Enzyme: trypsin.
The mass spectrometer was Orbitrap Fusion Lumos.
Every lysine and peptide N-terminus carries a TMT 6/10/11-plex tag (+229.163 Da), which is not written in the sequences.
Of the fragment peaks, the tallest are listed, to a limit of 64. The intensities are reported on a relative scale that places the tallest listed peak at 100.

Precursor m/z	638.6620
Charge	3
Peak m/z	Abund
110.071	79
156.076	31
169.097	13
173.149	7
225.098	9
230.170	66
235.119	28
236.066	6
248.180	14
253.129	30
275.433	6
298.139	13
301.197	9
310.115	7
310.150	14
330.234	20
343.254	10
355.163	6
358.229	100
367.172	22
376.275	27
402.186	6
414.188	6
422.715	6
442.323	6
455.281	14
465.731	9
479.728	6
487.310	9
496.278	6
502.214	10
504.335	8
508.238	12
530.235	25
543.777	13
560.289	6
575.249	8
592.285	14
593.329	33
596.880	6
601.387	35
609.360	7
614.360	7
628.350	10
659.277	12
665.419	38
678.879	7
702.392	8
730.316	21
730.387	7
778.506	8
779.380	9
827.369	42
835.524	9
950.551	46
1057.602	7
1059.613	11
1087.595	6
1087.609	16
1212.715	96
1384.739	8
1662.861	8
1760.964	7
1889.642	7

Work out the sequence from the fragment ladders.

Precursor m/z 638.6620 at 3+ works out to 1912.964 Da neutral mass.

y series read C-terminus first; origin at water plus a proton (19.018):
y1 156.076: +137.058 = H
y2 253.129: +97.053 = P
y3 310.150: +57.021 = G
y4 367.172: +57.022 = G
y5 530.235: +163.063 = Y
y6 659.277: +129.042 = E
y7 730.316: +71.039 = A
y8 827.369: +97.053 = P
From the final y ion to the whole peptide (MH+): 1086.60 = a gap, not read here

Starting from a proton (1.007), the b series reads from the N-terminus:
b1 358.229: +357.222 = Q with the terminal +229.16
b2 455.281: +97.052 = P
b4 665.419: +210.138 = a mass that would fit L/I + P
b5 778.506: +113.087 = L/I
b6 835.524: +57.018 = G
b7 950.551: +115.027 = D
b8 1087.609: +137.058 = H
b? 1384.739: +297.130 = a gap, not read here

Reading, N- to C-terminus: QP[gap 210.138]LGDHPAEYGGPH (unresolved stretches are given as masses). I and L are not distinguished.

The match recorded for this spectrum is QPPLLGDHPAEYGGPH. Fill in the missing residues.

PL accounts for the 210.138 gap (calc. 210.137).
The peptide's calculated mass is 1912.963 Da.

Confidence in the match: 0.99
Peak assignments: 156.076 -> y_1 | 253.129 -> y_2 | 310.150 -> y_3 | 367.172 -> y_4 | 530.235 -> y_5 | 659.277 -> y_6 | 730.316 -> y_7 | 827.369 -> y_8 | 414.188 -> y_8++ | 358.229 -> b_1 | 455.281 -> b_2 | 665.419 -> b_4 | 778.506 -> b_5 | 835.524 -> b_6 | 950.551 -> b_7 | 1087.609 -> b_8 | 628.350 -> b_10++ | 1384.739 -> b_11 | 235.119 -> y_2-H2O | 330.234 -> a_1 | 1059.613 -> a_8 | 169.097 -> int(PA) | 298.139 -> int(PAE) | 310.115 -> int(GDH) | 496.278 -> int(PLLGD) | 575.249 -> int(PAEYGG) | 593.329 -> int(PPLLGD) | 110.071 -> H immonium | 230.170 -> whole tag